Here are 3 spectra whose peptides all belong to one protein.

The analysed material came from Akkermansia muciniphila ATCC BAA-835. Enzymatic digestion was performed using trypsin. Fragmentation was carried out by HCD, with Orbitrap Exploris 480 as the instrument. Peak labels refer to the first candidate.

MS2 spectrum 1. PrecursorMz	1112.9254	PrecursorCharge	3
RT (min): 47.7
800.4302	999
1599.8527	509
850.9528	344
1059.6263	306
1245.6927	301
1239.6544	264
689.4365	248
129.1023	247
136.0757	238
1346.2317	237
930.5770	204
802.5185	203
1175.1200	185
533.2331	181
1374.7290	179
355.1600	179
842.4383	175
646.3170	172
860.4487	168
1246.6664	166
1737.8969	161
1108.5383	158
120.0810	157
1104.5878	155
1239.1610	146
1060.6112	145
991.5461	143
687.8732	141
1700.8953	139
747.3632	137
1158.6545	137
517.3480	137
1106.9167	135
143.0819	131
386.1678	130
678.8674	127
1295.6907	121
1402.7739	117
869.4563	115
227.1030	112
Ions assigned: 120.0810 = F immonium, 129.1023 = y1-H2O, 136.0757 = Y immonium, 143.0819 = b2, 227.1030 = internal-PE, 355.1600 = internal-PEQ, 386.1678 = b5, 517.3480 = y4, 533.2331 = b6, 646.3170 = b7, 678.8674 = b14-H2O 2+, 687.8732 = b14 2+, 689.4365 = y6, 747.3632 = b8, 800.4302 = y13 2+, 802.5185 = y7, 842.4383 = b9-H2O, 850.9528 = y14 2+, 860.4487 = b9, 869.4563 = b17 2+, 930.5770 = y8, 1059.6263 = y9, 1106.9167 = parent-H2O 3+, 1158.6545 = b12, 1175.1200 = y20 2+, 1239.1610 = y21 2+, 1239.6544 = y21 2+ 13C, 1245.6927 = b13, 1295.6907 = y22 2+, 1346.2317 = y23 2+, 1374.7290 = b14, 1402.7739 = y24 2+, 1599.8527 = y13, 1700.8953 = y14, 1737.8969 = b17
Best match: AAAGDFITLKGISEYVTPEQWEQLTATLRK
P(correct): 99%

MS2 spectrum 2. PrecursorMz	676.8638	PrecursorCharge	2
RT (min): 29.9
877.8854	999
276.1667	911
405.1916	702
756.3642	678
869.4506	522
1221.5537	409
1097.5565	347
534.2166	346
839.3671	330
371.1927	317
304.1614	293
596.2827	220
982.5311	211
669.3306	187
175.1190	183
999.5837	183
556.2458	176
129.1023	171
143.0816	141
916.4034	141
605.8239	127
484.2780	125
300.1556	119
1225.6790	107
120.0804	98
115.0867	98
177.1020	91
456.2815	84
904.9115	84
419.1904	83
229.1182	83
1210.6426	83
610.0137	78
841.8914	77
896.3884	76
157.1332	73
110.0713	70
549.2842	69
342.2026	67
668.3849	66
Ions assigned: 110.0713 = H immonium, 115.0867 = a2, 143.0816 = b2, 175.1190 = y1, 229.1182 = internal-LD, 300.1556 = internal-ALD, 304.1614 = y2, 342.2026 = internal-LDL, 371.1927 = b4, 419.1904 = y3, 456.2815 = a5, 484.2780 = b5, 549.2842 = y9 2+, 556.2458 = y4, 605.8239 = y10 2+, 669.3306 = y5, 756.3642 = y6, 869.4506 = y7, 982.5311 = y8, 1097.5565 = y9, 1210.6426 = y10
Best match: AALDLLSLHDER
P(correct): 99%

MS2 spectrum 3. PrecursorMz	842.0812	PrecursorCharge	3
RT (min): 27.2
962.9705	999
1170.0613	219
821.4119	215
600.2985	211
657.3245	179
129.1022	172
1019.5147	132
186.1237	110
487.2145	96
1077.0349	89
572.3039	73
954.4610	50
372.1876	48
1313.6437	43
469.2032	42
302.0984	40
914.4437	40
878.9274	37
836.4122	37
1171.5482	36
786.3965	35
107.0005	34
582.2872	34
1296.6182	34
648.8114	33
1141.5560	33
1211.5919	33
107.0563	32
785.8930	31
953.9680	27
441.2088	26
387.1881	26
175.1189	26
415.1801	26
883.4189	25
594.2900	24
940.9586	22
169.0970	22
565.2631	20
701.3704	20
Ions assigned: 169.0970 = b2-NH3, 175.1189 = y1, 186.1237 = b2, 302.0984 = internal-GED, 372.1876 = b4, 415.1801 = internal-PWM, 469.2032 = b5-H2O, 487.2145 = b5, 572.3039 = a6, 582.2872 = b6-H2O, 600.2985 = b6, 648.8114 = y11-NH3 2+, 657.3245 = y11 2+, 701.3704 = y6, 785.8930 = y14 2+, 786.3965 = y14 2+ 13C, 821.4119 = y15 2+, 836.4122 = parent-NH3 3+, 878.9274 = y16 2+, 883.4189 = b9, 914.4437 = y17 2+, 953.9680 = y18-H2O 2+, 954.4610 = b10, 962.9705 = y18 2+, 1019.5147 = y19 2+, 1077.0349 = y20 2+, 1141.5560 = y21 2+, 1170.0613 = y22 2+, 1211.5919 = b13, 1296.6182 = y11-NH3, 1313.6437 = y11
Best match: GKGEDIPADAGTVPPWMTPSGRER
P(correct): 99%

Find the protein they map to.
Sel1 domain protein repeat-containing protein (Amuc_2163, B2UPU2).

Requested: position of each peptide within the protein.
AALDLLSLHDER (344-355), AAAGDFITLKGISEYVTPEQWEQLTATLRK (471-500), GKGEDIPADAGTVPPWMTPSGRER (664-687).

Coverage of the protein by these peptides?
Out of 920 residues, 66; that is 7%.